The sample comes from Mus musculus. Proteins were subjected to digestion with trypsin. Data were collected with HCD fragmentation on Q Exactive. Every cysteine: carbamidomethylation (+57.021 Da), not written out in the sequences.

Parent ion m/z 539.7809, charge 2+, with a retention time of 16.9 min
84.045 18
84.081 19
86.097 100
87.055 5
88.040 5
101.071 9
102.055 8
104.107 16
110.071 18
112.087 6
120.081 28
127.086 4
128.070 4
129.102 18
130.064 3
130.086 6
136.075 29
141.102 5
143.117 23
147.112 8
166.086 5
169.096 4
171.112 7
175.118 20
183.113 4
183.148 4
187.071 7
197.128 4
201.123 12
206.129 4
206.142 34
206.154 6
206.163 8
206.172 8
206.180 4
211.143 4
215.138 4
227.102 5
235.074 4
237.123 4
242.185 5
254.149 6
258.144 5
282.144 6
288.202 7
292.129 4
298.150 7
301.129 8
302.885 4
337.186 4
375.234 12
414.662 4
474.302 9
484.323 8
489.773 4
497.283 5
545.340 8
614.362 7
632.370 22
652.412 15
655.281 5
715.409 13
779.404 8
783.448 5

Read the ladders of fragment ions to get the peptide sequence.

From precursor m/z 539.7809 and charge 2+, the neutral mass comes to 1077.547 Da.

y ladder as read from the C-terminus, with water plus a proton (19.018) as the base:
y1 175.118: +156.100 = R
y2 288.202: +113.084 = L/I
y3 375.234: +87.032 = S
y4 474.302: +99.068 = V
y5 545.340: +71.038 = A
y6 632.370: +87.030 = S
y7 779.404: +147.034 = M(+15.99)
From the end of the y ladder to the whole peptide (MH+): 299.15 = a gap that may be L/I + W (this step gives no order)

Result: (299.15 Da)M(+15.99)SAVSLR, incomplete where a mass is shown. I and L are not distinguished.

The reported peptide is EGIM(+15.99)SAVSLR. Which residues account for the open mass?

The gap of 299.15 is EGI, calculated 299.148.
Its calculated mass is 1077.549 Da, and the precursor gives 1077.547.

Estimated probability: 0.99
Fragment annotation:
imm E-18 84.05
imm L/I 86.10
a1 102.06
imm R-17 112.09
y1 175.12
b2 187.07
int(SAV) 258.14
b3-18 282.14
y2 288.20
y3 375.23
y4 474.30
y5 545.34
y6-18 614.36
y6 632.37
y7-64 715.41
y7 779.40